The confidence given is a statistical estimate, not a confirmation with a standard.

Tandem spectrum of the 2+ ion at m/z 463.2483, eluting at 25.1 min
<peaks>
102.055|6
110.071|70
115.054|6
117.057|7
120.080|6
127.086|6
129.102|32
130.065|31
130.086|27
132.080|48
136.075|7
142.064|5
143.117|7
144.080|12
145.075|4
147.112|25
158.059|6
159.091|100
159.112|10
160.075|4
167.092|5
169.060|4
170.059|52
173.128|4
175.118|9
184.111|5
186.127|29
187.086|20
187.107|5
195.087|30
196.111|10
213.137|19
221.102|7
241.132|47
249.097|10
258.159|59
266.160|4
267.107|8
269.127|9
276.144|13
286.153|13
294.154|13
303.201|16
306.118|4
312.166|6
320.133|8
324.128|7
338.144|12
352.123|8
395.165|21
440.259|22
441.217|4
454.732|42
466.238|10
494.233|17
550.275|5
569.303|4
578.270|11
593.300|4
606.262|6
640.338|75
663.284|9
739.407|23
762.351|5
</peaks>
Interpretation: WVAEHGVK
Confidence: 99%
Other possibilities: none found
Modified residues: none | Intensity explained: 57% | Bonds covered: 6 of 7 | Order not shown by the fragments: G6-V7
Identified fragments: 102.055 is immonium E | 110.071 is immonium H | 129.102 is y1-H2O | 130.086 is y1-NH3 | 147.112 is y1 | 159.091 is immonium W | 167.092 is internal-HG-CO | 195.087 is internal-HG | 249.097 is internal-EH-H2O | 258.159 is a2 | 267.107 is internal-EH | 286.153 is b2 | 294.154 is internal-HGV | 303.201 is y3 | 306.118 is internal-EHG-H2O | 320.133 is internal-AEH-H2O | 324.128 is internal-EHG | 338.144 is internal-AEH | 395.165 is internal-AEHG | 440.259 is y4 | 454.732 is p-NH3^2 | 569.303 is y5 | 640.338 is y6 | 739.407 is y7

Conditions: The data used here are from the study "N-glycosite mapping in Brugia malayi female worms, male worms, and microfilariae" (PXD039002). Biological source: Brugia malayi. Conditions of this sample: material: microfilariae; time: microfilariae; treatment: PNGase F deglycosylation in 18O water; extract: total tryptic peptides (no enrichment). Proteolytic enzyme: trypsin. Instrument: Q Exactive (fragmentation by HCD).